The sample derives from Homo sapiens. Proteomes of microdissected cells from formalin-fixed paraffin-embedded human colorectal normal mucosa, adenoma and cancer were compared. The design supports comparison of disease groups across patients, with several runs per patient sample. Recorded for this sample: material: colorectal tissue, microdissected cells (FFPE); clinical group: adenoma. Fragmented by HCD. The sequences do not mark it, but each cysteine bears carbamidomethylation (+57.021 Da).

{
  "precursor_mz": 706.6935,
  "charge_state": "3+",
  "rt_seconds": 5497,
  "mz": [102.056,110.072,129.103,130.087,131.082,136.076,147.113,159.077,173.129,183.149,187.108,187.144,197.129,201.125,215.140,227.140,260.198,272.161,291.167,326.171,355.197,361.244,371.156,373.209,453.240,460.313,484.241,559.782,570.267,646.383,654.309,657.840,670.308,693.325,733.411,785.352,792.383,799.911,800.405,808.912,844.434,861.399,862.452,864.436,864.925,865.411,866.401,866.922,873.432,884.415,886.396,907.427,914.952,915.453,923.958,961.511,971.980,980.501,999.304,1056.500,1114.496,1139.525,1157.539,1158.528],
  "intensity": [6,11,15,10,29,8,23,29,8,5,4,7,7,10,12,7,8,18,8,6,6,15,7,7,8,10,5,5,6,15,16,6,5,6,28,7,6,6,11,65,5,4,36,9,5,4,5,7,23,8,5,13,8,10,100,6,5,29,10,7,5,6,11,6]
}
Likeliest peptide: SAITEPRDGETVESGEVTIK (prob. 0.99)
Elemental formula: C88H148N24O36
Share of listed intensity explained: 77%
Cleavages seen: 13 of 19
Protein: Sulfite oxidase, mitochondrial (SUOX, P51687)
Location: 427-446
Precursor neutral mass: 2117.059 Da
Peak assignments:
102.056 imm. E
129.103 y1-H2O
130.087 y1-NH3
131.082 a2
147.113 y1
159.077 b2
173.129 int(TV-CO)
187.144 int(IT-CO)
197.129 int(IT-H2O)
201.125 int(TV)
215.140 int(IT)
260.198 y2
272.161 b3
355.197 b4-H2O
361.244 y3
373.209 b4
460.313 y4
484.241 b5-H2O
570.267 b11-H2O²⁺
646.383 y6
693.325 b13²⁺
733.411 y7
799.911 y15-H2O²⁺
800.405 y15-NH3²⁺
808.912 y15²⁺
844.434 y8-H2O
862.452 y8
864.436 y16-H2O²⁺
864.925 y16-NH3²⁺
873.432 y16²⁺
914.952 y17-H2O²⁺
915.453 y17-NH3²⁺
923.958 y17²⁺
971.980 y18-NH3²⁺
980.501 y18²⁺
1056.500 b10
1139.525 b11-H2O
1157.539 b11